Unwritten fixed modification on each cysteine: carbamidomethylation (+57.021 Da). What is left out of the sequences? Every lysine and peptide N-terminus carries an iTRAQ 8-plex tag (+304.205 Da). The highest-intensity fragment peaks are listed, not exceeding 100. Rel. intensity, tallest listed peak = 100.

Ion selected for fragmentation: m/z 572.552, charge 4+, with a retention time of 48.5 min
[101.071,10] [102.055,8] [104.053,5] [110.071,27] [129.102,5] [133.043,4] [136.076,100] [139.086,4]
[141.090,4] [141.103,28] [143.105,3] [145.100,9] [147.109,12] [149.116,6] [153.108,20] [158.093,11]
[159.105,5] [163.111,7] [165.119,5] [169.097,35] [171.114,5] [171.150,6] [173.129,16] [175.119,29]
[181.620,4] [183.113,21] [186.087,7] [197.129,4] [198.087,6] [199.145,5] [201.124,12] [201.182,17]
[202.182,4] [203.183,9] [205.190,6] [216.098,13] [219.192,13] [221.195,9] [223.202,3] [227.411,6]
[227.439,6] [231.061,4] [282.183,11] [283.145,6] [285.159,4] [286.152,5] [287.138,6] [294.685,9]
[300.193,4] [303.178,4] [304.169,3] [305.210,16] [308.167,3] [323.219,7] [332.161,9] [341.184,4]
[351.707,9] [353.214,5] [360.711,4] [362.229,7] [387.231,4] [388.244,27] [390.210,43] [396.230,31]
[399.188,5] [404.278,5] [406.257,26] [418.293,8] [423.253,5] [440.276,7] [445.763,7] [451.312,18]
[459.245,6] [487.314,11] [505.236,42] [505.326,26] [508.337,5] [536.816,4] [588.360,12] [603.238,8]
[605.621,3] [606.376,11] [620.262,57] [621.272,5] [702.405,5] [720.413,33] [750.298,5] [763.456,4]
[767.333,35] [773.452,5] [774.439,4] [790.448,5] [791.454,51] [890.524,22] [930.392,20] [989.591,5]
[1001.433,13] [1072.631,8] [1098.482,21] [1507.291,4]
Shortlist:
- TVTNAVVTVPAYFN[Deamidated]DSQR (confident)
Elemental formula: C94[13C]7H159N26[15N]O33; Matched intensity: 66%; Bonds covered: 16 of 17; Order taken from the database: T8-V9
Peak annotations: 101.07: imm(Q), 136.08: imm(Y), 141.10: int(PA-CO), 158.09: y1-NH3, 169.10: int(PA), 171.11: int(AV), 171.15: int(VV-CO), 173.13: int(VT-CO), 175.12: y1, 183.11: int(VT-H2O), 186.09: int(NA), 197.13: int(VP), 198.09: int(TN-H2O), 199.15: int(VV), 201.12: int(VT), 216.10: int(TN), 231.06: int(N[Deamidated]D), 282.18: int(VVT-H2O), 286.15: y2-NH3, 300.19: int(VVT), 303.18: y2, 305.21: tag ion, 332.16: int(PAY), 390.21: y3, 406.26: b1, 487.31: b2-H2O, 505.24: y4, 505.33: b2, 588.36: b3-H2O, 603.24: y5-NH3, 606.38: b3, 620.26: y5, 702.41: b4-H2O, 720.41: b4, 750.30: y6-NH3, 763.46: a5, 767.33: y6, 773.45: b5-H2O, 791.45: b5, 890.52: b6, 930.39: y7, 989.59: b7, 1001.43: y8, 1072.63: b8-H2O, 1098.48: y9

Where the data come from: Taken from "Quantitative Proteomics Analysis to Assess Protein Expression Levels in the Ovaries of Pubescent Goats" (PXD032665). Source species: Capra hircus. Experimental condition: strain: Anhui white goat; material: ovary; itraq mix: prepubertal and pubertal ovaries. Protease for the digest: trypsin. Recorded on Q Exactive HF.